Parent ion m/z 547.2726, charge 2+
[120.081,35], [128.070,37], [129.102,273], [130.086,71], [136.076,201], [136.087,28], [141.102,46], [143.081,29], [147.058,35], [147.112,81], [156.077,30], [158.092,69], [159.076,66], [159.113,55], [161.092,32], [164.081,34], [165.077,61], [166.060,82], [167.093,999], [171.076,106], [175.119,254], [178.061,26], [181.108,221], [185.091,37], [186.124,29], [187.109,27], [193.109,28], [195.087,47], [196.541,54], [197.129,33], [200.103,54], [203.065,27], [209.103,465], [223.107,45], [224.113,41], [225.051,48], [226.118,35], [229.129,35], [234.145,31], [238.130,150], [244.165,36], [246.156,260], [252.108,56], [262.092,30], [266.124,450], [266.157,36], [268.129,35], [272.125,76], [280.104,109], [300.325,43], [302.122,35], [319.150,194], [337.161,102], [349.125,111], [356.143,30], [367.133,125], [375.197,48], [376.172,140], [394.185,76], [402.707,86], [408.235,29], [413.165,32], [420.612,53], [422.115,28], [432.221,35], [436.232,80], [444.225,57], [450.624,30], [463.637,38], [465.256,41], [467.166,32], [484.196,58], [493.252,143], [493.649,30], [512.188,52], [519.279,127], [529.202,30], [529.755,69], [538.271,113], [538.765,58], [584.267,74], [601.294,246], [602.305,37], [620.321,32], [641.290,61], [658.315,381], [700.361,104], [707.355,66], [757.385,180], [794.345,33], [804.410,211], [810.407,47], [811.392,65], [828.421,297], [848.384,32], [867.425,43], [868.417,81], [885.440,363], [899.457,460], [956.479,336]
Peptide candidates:
#1 H(cam)AQVPEEAR: very likely, 85%
Modified residues: carbamidomethylation on H1; Calculated mass: 1092.5312 Da; Backbone bonds with an ion: 7 of 8; Protein's organism: Arabidopsis thaliana; Precursor neutral mass: 1092.531 Da
Peak labels: {"167.093": "a1", "899.457": "y8", "266.124": "b2", "828.421": "y7", "246.156": "y2", "175.119": "y1", "601.294": "y5", "238.130": "a2", "493.252": "b4", "376.172": "b3-H2O", "538.271": "parent-H2O(2+)", "700.361": "y6", "394.185": "b3", "584.267": "y5-NH3", "158.092": "y1-NH3", "811.392": "y7-NH3", "375.197": "y3", "810.407": "y7-H2O", "465.256": "a4", "229.129": "y2-NH3", "848.384": "b7", "356.143": "int PEE"}

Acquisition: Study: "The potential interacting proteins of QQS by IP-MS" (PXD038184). Species: Arabidopsis thaliana. Conditions of this sample: material: anthers; time: flower stage 12-15; extract: immunoprecipitate. The proteins underwent trypsin digestion. Acquisition details: instrument LTQ, fragmentation HCD.